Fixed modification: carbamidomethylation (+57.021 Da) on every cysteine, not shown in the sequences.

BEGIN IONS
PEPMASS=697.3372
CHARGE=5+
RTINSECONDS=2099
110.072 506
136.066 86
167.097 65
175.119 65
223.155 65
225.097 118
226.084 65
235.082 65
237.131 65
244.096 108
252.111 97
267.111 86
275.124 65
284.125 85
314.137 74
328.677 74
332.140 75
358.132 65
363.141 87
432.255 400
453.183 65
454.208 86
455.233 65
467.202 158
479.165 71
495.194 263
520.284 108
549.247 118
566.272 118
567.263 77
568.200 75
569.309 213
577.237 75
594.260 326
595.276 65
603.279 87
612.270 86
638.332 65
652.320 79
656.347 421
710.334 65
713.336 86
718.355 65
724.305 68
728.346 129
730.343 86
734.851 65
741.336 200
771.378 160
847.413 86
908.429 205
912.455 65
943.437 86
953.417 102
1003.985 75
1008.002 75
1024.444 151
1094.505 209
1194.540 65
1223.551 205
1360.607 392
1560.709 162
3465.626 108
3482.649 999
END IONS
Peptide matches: {"NENHVFPDAIGHHIQNVTVHEGEHDSHGSIR": 0.90}
Molecular formula: C148H220N50O49
Monoisotopic mass: 3481.6260 Da
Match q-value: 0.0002
Measured neutral mass: 3481.650 Da
Stretches of unproven order: N1-E2, P7-D8, I10-G11, I14-V17, G22-E23, G28-I30
Peak labels:
immonium H	110.072
y1+	175.119
int SH	225.097
b2-H2O+	226.084
b2+	244.096
int NH	252.111
int HE	267.111
int HH	275.124
int PDA	284.125
y6++	328.677
b3+	358.132
y4+	432.255
y12+++	454.208
a4+	467.202
b4+	495.194
a5+	566.272
y5+	569.309
b5-NH3+	577.237
b5+	594.260
y11-H2O++	603.279
y11++	612.270
y6-H2O+	638.332
y6+	656.347
a6+	713.336
b6-NH3+	724.305
y13++	730.343
b13++	734.851
b6+	741.336
y7+	771.378
y8+	908.429
b8+	953.417
b18-NH3++	1003.985
y18++	1008.002
b9+	1024.444
y10+	1094.505
b11+	1194.540
y11+	1223.551
y12+	1360.607
y14+	1560.709
parent+	3482.649

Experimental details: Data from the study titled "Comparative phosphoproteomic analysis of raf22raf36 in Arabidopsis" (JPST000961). The sample was sourced from Arabidopsis thaliana. The study examines how the Raf-like kinases Raf36 and Raf22, which act downstream of SnRK2 kinases, shape abscisic acid (ABA) signalling in Arabidopsis. Phosphoproteomes of wild-type and raf22raf36-1 double mutant plants were compared to find proteins phosphorylated downstream of these kinases. Peptides were produced with trypsin as the protease. Spectra were acquired on TripleTOF 5600.